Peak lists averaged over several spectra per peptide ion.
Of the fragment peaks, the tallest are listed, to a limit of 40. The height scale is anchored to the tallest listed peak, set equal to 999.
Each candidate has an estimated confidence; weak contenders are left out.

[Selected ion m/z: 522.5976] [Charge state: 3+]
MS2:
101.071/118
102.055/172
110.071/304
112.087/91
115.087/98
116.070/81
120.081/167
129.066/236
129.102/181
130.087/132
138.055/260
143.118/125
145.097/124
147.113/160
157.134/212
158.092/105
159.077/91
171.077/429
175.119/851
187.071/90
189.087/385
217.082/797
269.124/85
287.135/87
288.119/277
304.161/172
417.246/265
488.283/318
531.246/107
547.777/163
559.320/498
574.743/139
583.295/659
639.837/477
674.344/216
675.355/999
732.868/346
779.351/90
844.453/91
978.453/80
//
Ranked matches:
1) TDALAVEGLDAAIER plus a sodium ion in place of a proton (+21.982 Da), site not determined [99%]
Labelled peaks: 175.119 -> y1, 304.161 -> y2, 417.246 -> y3, 488.283 -> y4, 559.320 -> y5, 674.344 -> y6, 844.453 -> y8, 547.777 -> y10(2+), 583.295 -> y11(2+), 639.837 -> y12(2+), 675.355 -> y13(2+), 732.868 -> y14(2+), 217.082 -> b2, 288.119 -> b3, 779.351 -> b8, 158.092 -> y1-17, 287.135 -> y2-17, 978.453 -> y9-17, 189.087 -> a2, 159.077 -> int. DA-28, 187.071 -> int. DA, 102.055 -> imm(E), 112.087 -> imm(R-17)

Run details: organism=Escherichia coli. The peptide ions were fragmented by HCD.